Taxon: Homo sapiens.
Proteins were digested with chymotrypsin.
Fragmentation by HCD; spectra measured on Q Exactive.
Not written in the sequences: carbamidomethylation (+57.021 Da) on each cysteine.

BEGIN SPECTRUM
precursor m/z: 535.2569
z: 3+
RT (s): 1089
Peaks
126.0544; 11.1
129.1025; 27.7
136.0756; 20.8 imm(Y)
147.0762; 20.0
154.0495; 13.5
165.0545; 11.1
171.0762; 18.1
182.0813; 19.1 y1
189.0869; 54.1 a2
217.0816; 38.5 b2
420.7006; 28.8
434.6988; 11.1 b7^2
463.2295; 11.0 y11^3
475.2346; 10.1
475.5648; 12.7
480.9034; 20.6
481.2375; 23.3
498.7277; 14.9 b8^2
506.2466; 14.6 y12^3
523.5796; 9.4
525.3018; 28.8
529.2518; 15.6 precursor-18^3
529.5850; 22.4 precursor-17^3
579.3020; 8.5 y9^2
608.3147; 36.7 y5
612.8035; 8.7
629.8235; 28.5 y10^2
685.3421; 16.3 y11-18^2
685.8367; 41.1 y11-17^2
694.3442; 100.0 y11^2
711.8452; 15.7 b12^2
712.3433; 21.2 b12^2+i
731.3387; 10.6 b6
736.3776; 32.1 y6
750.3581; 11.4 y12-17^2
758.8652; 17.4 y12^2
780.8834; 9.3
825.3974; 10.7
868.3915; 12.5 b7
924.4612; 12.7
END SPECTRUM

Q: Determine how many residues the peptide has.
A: Number of residues: 13.

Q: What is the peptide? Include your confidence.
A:
  SEETRQHQARAQY	99%